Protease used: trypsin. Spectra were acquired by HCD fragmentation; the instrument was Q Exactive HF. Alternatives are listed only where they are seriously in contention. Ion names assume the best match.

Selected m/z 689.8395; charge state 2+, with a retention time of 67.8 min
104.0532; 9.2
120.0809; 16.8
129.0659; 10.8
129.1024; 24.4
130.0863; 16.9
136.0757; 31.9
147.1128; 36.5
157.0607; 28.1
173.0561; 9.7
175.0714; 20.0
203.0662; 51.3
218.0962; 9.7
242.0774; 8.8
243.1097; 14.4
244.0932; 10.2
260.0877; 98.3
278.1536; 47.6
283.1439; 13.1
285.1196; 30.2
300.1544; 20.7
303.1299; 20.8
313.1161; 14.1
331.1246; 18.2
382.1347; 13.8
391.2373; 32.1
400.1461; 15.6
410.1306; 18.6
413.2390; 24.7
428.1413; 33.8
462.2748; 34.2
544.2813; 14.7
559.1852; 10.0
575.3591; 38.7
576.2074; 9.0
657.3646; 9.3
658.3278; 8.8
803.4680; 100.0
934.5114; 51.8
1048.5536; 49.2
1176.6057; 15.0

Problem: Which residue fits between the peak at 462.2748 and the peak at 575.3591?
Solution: Gap: 113.0843 | Match: leucine or isoleucine (L/I) | Residue mass: 113.0841

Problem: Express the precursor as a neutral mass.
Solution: Computed: 1377.664 Da. Method: (m/z − 1.00728) × 2.

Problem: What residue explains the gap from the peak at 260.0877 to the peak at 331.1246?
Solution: Taking the difference yields 71.0369, in agreement with alanine (A), residue mass 71.0371.

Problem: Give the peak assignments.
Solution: y7 (803.4680); b3 (260.0877); y8 (934.5114); b2 (203.0662); y9 (1048.5536); y2 (278.1536); y5 (575.3591); y1 (147.1128); y4 (462.2748); b5-NH3 (428.1413); y3 (391.2373); internal-LDLA (413.2390); y1-H2O (129.1024); a4 (303.1299); internal-DLA (300.1544); a2 (175.0714); b4 (331.1246); y1-NH3 (130.0863); y11 (1176.6057); internal-GAN (243.1097); b4-H2O (313.1161); internal-GA (129.0659); internal-DGA (244.0932); b6-NH3 (559.1852); internal-DG (173.0561); imm M (104.0532); b6 (576.2074); b3-H2O (242.0774)

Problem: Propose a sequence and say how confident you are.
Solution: SDGANMLDLALMK
Chance of being right: 0.99
Other contenders: none

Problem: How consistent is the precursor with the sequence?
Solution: The mass error is +0.9 ppm, as the calculated m/z is 689.8389.

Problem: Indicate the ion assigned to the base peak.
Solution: The peak at m/z 803.4680 is the ion y7, which here means the last 7 residues (LDLALMK), charge 1+.

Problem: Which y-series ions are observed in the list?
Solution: y1, y2, y3, y4, y5, y7, y8, y9 and y11.

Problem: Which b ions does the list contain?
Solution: b2, b3, b4 and b6.